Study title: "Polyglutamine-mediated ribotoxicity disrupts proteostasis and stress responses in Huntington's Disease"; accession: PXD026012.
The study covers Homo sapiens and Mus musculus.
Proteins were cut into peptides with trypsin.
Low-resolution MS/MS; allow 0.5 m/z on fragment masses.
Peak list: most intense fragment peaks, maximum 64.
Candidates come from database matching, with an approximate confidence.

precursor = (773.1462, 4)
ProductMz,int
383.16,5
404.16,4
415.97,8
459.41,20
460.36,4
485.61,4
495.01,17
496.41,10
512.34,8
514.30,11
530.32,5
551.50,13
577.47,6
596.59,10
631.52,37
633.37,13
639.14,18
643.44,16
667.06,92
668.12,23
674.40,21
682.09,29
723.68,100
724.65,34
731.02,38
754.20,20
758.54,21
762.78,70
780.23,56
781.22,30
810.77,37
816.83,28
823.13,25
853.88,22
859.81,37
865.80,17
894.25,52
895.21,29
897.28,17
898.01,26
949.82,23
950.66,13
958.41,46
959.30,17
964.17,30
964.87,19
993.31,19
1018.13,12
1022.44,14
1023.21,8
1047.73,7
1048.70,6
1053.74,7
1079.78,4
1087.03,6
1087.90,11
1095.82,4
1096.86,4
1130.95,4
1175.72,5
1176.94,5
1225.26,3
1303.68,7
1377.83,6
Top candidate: ISSLLEEQFQQGK[+43.0058]LLAC[+57.0215]IASRPGQC[+57.0215]GR
Confidence: good
Close rivals: none close
PTMs: carbamylation on K13, carbamidomethylation on C17 and carbamidomethylation on C25
Calculated monoisotopic mass: 3088.5546 Da
Error: +0.3 ppm
Matched intensity: 56%
Bonds covered: 18 of 26
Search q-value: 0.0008
Order taken from the database: I1-S2, S3-L4, E7-Q8, P22-R27
Labelled peaks: 723.68: y13++, 667.06: y12++, 780.23: y14++, 894.25: y16++, 958.41: y17++, 731.02: y19+++, 631.52: y11++, 859.81: y22+++, 964.17: y25+++, 823.13: b14++, 674.40: y6, 459.41: y8++, 639.14: y17+++, 865.80: y15++, 897.28: y23+++, 495.01: y9++, 643.44: b6, 1022.44: y18++, 551.50: y10++, 514.30: b5, 496.41: b5-H2O, 596.59: y16+++, 415.97: y7++, 1303.68: b11, 1047.73: b9, 1175.72: b10, 383.16: b4-H2O, 1130.95: b20++, 1095.82: y19++